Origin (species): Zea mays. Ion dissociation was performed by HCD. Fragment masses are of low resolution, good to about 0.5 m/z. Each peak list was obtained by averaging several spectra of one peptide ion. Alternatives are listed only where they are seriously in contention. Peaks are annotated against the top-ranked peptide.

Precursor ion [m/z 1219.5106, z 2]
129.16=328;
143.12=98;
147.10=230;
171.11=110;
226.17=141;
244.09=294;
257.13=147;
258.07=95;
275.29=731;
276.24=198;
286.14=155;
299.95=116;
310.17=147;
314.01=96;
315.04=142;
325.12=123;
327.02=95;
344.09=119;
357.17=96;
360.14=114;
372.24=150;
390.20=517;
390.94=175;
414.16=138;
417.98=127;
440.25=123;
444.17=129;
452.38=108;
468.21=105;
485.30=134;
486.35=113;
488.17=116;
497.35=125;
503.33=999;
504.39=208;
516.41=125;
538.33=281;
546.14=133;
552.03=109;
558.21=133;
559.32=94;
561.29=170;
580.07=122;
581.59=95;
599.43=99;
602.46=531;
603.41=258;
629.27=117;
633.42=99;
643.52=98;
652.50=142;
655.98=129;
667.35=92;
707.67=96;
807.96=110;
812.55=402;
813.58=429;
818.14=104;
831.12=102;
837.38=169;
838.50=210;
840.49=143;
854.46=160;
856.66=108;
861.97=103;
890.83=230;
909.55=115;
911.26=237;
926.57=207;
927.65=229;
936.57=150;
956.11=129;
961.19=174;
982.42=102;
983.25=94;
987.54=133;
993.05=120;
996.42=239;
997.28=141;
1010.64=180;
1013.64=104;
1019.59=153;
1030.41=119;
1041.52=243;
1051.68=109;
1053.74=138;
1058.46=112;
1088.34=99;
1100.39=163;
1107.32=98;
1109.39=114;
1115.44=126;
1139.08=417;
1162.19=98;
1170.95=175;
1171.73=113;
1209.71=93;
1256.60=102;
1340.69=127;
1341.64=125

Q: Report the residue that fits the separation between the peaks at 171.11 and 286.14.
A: For a gap of 115.03, the match is aspartate (D), with residue mass 115.03.

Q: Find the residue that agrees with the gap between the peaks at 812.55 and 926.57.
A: That is a gap of 114.02, so it matches asparagine (N) (residue mass 114.04).

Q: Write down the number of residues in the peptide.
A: It has 21 residues.

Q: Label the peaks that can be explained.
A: 147.10 (y1), 275.29 (y2), 390.20 (y3), 503.33 (y4), 602.46 (y5), 812.55 (y7), 926.57 (y8), 171.11 (b2), 286.14 (b3), 357.17 (b4), 414.16 (b5), 561.29 (b6), 837.38 (b8), 1115.44 (b10), 129.16 (y1-H2O), 372.24 (y3-H2O), 485.30 (y4-H2O), 909.55 (y8-NH3), 1340.69 (y12-H3PO4), 982.42 (b9-H2O), 143.12 (a2), 1041.52 (y9 or y17++), 504.39 (y4 isotope), 603.41 (y5 isotope), 1341.64 (y12-H3PO4 isotope)

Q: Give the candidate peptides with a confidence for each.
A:
  AVDAGM(ox)M(ox)EYDS(ph)DDNPIVIDKK [99%]